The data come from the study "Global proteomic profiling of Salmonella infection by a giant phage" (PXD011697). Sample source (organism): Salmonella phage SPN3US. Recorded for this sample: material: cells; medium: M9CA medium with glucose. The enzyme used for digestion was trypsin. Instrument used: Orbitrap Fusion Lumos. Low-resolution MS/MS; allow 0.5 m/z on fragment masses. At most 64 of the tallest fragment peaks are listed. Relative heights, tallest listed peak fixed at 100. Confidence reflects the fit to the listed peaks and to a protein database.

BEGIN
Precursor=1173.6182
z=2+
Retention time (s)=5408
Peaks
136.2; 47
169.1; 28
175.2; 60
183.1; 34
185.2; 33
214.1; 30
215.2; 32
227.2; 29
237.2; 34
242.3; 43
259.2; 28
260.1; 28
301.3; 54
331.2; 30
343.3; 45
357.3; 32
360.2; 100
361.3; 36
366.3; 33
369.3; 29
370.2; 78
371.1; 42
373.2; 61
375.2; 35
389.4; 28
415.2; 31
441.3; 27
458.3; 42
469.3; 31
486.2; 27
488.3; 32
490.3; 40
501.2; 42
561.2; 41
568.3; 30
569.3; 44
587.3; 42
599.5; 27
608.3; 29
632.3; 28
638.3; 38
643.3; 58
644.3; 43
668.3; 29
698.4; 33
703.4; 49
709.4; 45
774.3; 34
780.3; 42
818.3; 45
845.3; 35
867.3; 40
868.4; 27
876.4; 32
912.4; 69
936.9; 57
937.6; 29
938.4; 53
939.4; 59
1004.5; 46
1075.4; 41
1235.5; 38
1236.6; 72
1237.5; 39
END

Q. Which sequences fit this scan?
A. VHEELTALQGQIDPLDIIADR (prob. 0.99)

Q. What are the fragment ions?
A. 175.2 = y1; 587.3 = y5; 912.4 = y8; 237.2 = b2; 366.3 = b3; 608.3 = b5; 709.4 = b6; 780.3 = b7; 1004.5 = b9-NH3

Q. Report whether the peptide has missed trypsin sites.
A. No missed sites.

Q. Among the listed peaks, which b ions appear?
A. b2, b3, b5, b6 and b7.